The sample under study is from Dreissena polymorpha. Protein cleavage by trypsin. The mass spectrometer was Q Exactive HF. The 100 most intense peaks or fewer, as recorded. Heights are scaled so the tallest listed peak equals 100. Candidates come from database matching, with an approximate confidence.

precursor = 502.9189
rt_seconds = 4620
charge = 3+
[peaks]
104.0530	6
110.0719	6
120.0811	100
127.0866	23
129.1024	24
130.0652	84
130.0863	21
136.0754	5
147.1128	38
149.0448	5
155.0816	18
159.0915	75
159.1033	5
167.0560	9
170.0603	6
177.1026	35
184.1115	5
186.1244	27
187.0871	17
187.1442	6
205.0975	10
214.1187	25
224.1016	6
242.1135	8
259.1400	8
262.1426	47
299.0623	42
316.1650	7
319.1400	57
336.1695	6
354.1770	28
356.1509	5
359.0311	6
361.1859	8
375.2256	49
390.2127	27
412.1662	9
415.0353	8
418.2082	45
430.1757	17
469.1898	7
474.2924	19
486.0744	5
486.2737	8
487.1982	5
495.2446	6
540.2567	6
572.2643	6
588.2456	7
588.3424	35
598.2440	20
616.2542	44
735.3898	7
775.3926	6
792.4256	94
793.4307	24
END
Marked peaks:
  147.1128 y1+
  262.1426 y2+
  375.2256 y3+
  474.2924 y4+
  792.4256 y7+
  155.0816 b2+
  242.1135 b3+
  430.1757 b5+
  616.2542 b6+
  129.1024 y1-H2O+
  130.0863 y1-NH3+
  775.3926 y7-NH3+
  224.1016 b3-H2O+
  412.1662 b5-H2O+
  598.2440 b6-H2O+
  127.0866 a2+
  214.1187 a3+
  177.1026 internal GF-CO
  205.0975 internal GF
  319.1400 internal GFN
  361.1859 internal FNV
  418.2082 internal VGFN
  104.0530 immonium M
  120.0811 immonium F
  159.0915 immonium W
  793.4307 y7+ iso1
ID: GPSGMWVGFNVIDK (confident, 99%)
Modifications: none
Formula: C69H103N17O19S
Precursor mass error: +0.8 ppm
Share of listed intensity explained: 67%
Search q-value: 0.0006
Neutral mass: 1505.735 Da